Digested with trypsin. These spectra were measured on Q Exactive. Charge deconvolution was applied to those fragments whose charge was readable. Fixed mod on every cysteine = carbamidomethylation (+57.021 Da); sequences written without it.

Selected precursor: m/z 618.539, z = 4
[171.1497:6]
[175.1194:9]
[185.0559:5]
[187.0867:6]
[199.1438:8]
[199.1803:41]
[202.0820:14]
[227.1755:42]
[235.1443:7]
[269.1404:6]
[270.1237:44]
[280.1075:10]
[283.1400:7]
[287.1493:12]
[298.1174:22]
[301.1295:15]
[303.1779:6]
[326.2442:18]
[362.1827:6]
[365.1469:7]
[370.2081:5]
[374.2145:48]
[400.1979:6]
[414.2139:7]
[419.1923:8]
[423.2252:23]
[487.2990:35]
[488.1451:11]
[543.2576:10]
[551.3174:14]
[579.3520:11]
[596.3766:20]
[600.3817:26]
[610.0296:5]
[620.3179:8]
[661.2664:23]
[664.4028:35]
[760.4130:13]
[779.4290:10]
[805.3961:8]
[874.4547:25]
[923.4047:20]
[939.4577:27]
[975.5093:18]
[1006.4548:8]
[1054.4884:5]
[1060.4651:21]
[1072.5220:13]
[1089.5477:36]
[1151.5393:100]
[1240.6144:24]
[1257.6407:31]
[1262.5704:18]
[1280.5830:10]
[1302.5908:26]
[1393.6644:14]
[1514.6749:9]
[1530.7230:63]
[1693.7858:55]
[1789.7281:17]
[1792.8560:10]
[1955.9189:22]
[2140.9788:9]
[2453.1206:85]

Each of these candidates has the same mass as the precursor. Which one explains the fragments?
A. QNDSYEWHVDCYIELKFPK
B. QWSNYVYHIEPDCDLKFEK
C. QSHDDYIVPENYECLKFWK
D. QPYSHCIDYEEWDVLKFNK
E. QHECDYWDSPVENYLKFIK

Answer B: QWSNYVYHIEPDCDLKFEK.

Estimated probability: 99%
What each peak is:
y3 +FEK: 423.2252
y4 +K: 551.3174
y5 +L: 664.4028
y6 +D: 779.4290
y7 +C: 939.4577
y8 +D: 1054.4884
y9 +P: 1151.5393
y10 +E: 1280.5830
y11 +I: 1393.6644
y12 +H: 1530.7230
y13 +Y: 1693.7858
y14 +V: 1792.8560
y15 +Y: 1955.9189
y10-18: 1262.5704
b2-17: 298.1174
b5-18: 661.2664
b7-18: 923.4047
b8-18: 1060.4651
b10-18: 1302.5908
b12-18: 1514.6749
b14-18: 1789.7281
a2: 287.1493
internal SN: 202.0820
internal YH: 301.1295
internal SNY: 365.1469
internal VYH: 400.1979
internal YHI: 414.2139
internal PDCD: 488.1451
internal YHIE: 543.2576